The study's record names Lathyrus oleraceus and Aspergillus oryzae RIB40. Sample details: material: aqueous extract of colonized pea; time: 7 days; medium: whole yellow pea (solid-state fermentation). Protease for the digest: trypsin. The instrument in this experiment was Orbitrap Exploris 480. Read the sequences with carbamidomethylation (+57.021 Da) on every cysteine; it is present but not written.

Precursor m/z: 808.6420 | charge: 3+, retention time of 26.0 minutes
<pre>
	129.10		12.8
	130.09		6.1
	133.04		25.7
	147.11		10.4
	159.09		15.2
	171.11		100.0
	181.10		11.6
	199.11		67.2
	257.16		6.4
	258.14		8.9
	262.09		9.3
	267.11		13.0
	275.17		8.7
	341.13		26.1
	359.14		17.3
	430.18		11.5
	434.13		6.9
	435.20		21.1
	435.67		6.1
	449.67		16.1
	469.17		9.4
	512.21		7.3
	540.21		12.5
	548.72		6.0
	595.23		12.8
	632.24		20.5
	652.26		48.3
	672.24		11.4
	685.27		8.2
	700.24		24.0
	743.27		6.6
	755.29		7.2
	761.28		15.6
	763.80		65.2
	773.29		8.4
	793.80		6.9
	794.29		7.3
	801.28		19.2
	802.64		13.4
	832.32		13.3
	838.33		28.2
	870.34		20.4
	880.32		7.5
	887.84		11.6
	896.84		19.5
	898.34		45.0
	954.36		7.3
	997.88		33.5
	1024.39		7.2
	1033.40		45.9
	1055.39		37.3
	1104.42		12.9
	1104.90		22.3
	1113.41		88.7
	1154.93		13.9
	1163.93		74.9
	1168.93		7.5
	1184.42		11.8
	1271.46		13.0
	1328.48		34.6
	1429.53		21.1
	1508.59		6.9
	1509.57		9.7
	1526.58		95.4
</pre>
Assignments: 171.11 = a2; 1526.58 = y13; 1113.41 = y19++; 1163.93 = y20++; 199.11 = b2; 763.80 = y13++; 652.26 = y5; 1033.40 = y18++; 898.34 = b8; 1055.39 = y8; 1328.48 = y11; 997.88 = y17++; 838.33 = y6; 341.13 = b3-H2O; 133.04 = imm(C(cam)); 1104.90 = y19-NH3++; 1429.53 = y12; 435.20 = y3; 632.24 = b6; 870.34 = a8; 896.84 = y15++; 359.14 = b3; 449.67 = b8++; 761.28 = b7; 159.09 = imm(W); 1154.93 = y20-H2O++; 802.64 = prec-H2O+++; 832.32 = y14++; 267.11 = int. EH; 1271.46 = y10; 129.10 = y1-H2O; 595.23 = y4; 1184.42 = y9; 181.10 = b2-H2O; 887.84 = y15-H2O++; 430.18 = b4; 147.11 = y1; 1509.57 = y13-NH3; 469.17 = int. SDEH; 262.09 = int. TC; 258.14 = y2-NH3; 275.17 = y2; 685.27 = b13++; 880.32 = b8-H2O; 954.36 = y16++; 755.29 = y13-NH3++; 1024.39 = y18-H2O++; 1508.59 = y13-H2O; 793.80 = b15++; 434.13 = int. CASD; 743.27 = b7-H2O; 257.16 = y2-H2O; 130.09 = y1-NH3; 548.72 = b10++
Putative peptide: PTCASDEHPTGSEGCWGCCQK (prob. 0.99)
Molecular formula: C95H142N30O37S4
Calculated monoisotopic mass: 2422.9035 Da
Matched intensity: 92%
Bonds covered: 19 of 20
Observed mass: 2422.904 Da